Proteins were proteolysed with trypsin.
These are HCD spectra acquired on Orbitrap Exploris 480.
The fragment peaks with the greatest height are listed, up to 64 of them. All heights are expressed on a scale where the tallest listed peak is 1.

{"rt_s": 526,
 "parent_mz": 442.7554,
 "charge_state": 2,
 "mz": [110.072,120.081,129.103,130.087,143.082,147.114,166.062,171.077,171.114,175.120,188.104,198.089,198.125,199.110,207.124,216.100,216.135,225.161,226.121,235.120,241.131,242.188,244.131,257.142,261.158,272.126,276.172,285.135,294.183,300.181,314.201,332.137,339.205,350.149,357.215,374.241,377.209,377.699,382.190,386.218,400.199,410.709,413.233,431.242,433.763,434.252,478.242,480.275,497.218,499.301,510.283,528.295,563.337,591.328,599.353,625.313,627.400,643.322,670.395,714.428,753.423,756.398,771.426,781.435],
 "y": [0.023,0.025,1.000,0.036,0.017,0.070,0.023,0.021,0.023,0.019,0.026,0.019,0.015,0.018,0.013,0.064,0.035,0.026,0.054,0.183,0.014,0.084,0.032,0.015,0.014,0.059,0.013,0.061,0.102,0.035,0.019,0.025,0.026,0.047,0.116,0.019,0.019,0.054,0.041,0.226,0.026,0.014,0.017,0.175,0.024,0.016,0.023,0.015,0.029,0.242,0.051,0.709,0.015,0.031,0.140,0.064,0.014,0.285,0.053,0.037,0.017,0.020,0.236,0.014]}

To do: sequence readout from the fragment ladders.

The precursor appears at m/z 442.7554 with charge 2+; its neutral mass is 883.496 Da.

y series from the C-terminal end, starting value H2O + H+ (19.018):
y1 147.114: +128.096 = K
y2 294.183: +147.069 = F
y3 431.242: +137.059 = H
y4 528.295: +97.053 = P
y5 643.322: +115.027 = D
y6 771.426: +128.104 = K
Interval from the last y ion to the full peptide (MH+): 113.08 = L/I

b series, N-terminal residue first, counted from a proton (1.007):
b2 242.188: +241.181 = a mass that would fit K + L/I
b3 357.215: +115.027 = D
b5 591.328: +234.113 = a mass that would fit A + Y, or F + S, or H + P
Last b ion to whole peptide (MH+, less water): 275.16 = a mass that would fit F + K

We match the spectrum to LKDPHFK, calculated mass 883.492 Da. The masses do not tell L from I, so that choice is not read from the ladders.

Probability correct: 99%
Fragment matches: y1-H2O at 129.10; y4 at 528.30; y5 at 643.32; y6 at 771.43; y6²⁺ at 386.22; int. PH at 235.12; y3 at 431.24; b3 at 357.22; y2 at 294.18; b2 at 242.19; y1 at 147.11; y5-H2O at 625.31; int. HF at 285.14; y6-NH3²⁺ at 377.70; y4-H2O at 510.28; int. DPH at 350.15; int. PHF at 382.19; y1-NH3 at 130.09; int. KD-CO at 216.14; int. KD at 244.13; b5 at 591.33; int. DPHF at 497.22; b2-NH3 at 225.16; b3-H2O at 339.21; imm F at 120.08; imm H at 110.07; int. KDPH at 478.24; y6-H2O²⁺ at 377.21; y3-H2O at 413.23; a5 at 563.34; int. HF-CO at 257.14; y2-H2O at 276.17; int. PH-CO at 207.12